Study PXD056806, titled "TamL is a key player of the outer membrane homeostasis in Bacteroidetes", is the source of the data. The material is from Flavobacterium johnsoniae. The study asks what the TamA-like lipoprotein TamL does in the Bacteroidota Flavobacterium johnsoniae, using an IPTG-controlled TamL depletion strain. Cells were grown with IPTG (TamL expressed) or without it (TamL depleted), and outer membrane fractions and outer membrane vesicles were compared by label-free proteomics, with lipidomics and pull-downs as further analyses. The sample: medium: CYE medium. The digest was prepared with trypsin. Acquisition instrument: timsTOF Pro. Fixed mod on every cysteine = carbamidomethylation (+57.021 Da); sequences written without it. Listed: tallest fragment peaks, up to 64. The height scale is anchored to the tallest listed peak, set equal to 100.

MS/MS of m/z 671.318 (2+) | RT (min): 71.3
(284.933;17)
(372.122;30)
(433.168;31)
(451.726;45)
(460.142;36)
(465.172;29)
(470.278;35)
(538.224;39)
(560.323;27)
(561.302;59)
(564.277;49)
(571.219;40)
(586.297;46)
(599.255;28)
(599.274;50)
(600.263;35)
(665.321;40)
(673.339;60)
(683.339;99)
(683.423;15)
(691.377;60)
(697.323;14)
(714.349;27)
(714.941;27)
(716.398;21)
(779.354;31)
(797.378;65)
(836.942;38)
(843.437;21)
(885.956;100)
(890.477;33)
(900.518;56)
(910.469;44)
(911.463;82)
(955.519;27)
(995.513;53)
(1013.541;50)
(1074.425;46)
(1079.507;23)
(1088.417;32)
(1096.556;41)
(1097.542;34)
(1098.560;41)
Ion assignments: 586.30: y4, 683.34: y5, 797.38: y6, 910.47: y7, 1096.56: y8, 665.32: y5-H2O, 1079.51: y8-NH3
Ranking:
#1 NMWLNPEFYK (prob. 0.99)
Mods: none
Calculated monoisotopic mass: 1340.6223 Da
Backbone bonds with an ion: 5 of 9
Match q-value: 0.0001